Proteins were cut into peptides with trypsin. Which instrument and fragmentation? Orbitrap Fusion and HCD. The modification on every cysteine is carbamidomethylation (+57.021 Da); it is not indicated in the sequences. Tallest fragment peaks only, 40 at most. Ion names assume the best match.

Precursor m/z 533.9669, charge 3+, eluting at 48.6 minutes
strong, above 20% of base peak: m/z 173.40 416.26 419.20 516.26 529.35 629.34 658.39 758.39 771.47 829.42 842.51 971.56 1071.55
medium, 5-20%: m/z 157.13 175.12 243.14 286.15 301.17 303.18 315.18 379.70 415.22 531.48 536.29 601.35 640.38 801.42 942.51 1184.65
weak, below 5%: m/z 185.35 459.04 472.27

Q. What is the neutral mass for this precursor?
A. A neutral mass of 1598.879 Da follows from (m/z − 1.00728) × 3.

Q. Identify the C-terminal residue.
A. Arginine, R.

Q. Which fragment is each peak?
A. y1+ +R 175.12, y2+ +Q 303.18, y3+ +I 416.26, y4+ +L 529.35, y5+ +E 658.39, y6+ +L 771.47, y7+ +A 842.51, y8+ +E 971.56, b3+ +RFD 419.20, b4+ +P 516.26, b5+ +L 629.34, b5++ 315.18, b6+ +E 758.39, b6++ 379.70, b7+ +A 829.42, b7++ 415.22, b8+ +L 942.51, b9+ +E 1071.55, b10+ +L 1184.65, y2-NH3+ 286.15, y5-H2O+ 640.38, a5+ 601.35, a7+ 801.42, int(LE) 243.14

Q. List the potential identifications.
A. RFDPLEALELIQR
Match probability: 0.99
Other candidates: none in contention

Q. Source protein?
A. Long-chain-fatty-acid--CoA ligase (lcfB1, A0A0D8FUR8), residues 278 to 290.

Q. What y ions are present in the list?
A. y1, y2, y3, y4, y5, y6, y7 and y8.

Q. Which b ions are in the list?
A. b3, b4, b5, b6, b7, b8, b9 and b10.

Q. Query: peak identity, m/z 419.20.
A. That peak, m/z 419.20, is b3+: the first 3 residues (RFD), charge 1+.